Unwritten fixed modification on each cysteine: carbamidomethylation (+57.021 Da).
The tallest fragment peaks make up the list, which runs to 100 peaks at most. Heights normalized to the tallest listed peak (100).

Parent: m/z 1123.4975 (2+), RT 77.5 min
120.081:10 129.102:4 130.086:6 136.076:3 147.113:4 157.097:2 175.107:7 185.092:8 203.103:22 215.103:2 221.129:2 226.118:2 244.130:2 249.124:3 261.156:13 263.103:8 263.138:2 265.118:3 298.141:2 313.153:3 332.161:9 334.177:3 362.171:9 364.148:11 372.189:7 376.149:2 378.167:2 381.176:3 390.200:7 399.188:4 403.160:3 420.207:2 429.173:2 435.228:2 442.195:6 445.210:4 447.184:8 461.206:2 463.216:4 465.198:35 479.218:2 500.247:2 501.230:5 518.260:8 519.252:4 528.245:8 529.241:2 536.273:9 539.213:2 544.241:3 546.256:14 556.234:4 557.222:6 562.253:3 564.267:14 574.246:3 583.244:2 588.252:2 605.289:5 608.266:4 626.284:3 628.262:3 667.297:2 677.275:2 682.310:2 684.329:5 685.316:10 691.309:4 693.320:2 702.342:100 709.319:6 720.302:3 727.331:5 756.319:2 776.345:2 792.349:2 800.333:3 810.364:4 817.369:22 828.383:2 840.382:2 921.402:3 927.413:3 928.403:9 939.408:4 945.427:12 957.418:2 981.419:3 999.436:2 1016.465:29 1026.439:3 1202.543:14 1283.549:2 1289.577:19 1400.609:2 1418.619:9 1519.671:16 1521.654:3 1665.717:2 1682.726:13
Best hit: TTFDVYTESWAQDPSQENK
Conf.: secure, 99%
Runners-up: none close
PTMs: none
Monoisotopic mass: 2244.9811 Da
Precursor error: -0.3 ppm
Backbone bonds with an ion: 16 of 18
From protein: Bile salt-activated lipase (CEL, P19835)
Position in protein: 382-400
Organism: Homo sapiens
Observed mass: 2244.980 Da
Peak identities:
ion	m/z
immonium F	120.081
y1-H2O	129.102
y1-NH3	130.086
immonium Y	136.076
y1	147.113
a2	175.107
b2-H2O	185.092
b2	203.103
int DV	215.103
int TF-CO	221.129
y2-NH3	244.130
int TF	249.124
y2	261.156
int FD	263.103
int VY	263.138
int YT	265.118
int PSQ	313.153
b3-H2O	332.161
int FDV	362.171
int TFD	364.148
y3-H2O	372.189
int DVY	378.167
y3	390.200
int ESW	403.160
int PSQE	442.195
b4-H2O	447.184
int TFDV	463.216
b4	465.198
y4-H2O	500.247
y4-NH3	501.230
y4	518.260
a5	536.273
b5-H2O	546.256
int PSQEN	556.234
b5	564.267
y5	605.289
y6-H2O	684.329
y6-NH3	685.316
y6	702.342
b6-H2O	709.319
b6	727.331
b7-H2O	810.364
y7	817.369
b7	828.383
y8-H2O	927.413
y8-NH3	928.403
b8-H2O	939.408
y8	945.427
b8	957.418
y9-NH3	999.436
y9	1016.465
b9-H2O	1026.439
y10	1202.543
b11-H2O	1283.549
y11	1289.577
y12-H2O	1400.609
y12	1418.619
y13	1519.671
y14-NH3	1665.717
y14	1682.726

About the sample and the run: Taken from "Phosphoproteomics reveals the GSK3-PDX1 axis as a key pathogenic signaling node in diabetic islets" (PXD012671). Species in the dataset: Homo sapiens and Mus musculus. Sample conditions: material: pancreatic islets. The proteins underwent trypsin digestion. Fragment spectra were generated by HCD and measured on Q Exactive.